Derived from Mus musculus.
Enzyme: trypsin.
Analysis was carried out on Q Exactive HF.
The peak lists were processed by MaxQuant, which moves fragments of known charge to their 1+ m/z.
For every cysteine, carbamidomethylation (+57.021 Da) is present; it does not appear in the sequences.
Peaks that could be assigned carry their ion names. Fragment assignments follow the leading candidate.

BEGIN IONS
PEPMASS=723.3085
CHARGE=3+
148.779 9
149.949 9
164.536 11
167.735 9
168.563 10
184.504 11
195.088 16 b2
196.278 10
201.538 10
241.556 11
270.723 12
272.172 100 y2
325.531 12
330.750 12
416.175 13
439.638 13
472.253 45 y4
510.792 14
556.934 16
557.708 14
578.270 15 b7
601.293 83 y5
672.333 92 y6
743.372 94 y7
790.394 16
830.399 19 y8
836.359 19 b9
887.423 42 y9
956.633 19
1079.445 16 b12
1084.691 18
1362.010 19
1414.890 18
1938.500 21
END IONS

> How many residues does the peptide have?
23 residues long.

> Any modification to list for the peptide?
No, none to report.

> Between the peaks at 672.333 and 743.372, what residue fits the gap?
Observed 71.039, residue mass 71.037, matched to alanine (A).

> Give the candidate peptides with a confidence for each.
GHPSAGAEEEGGSDGSAAEAEPR
Probability: 99%

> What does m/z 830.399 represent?
Peak m/z 830.399 -> y8: the last 8 residues (SAAEAEPR), charge 1+.

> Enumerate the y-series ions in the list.
y2, y4, y5, y6, y7, y8 and y9.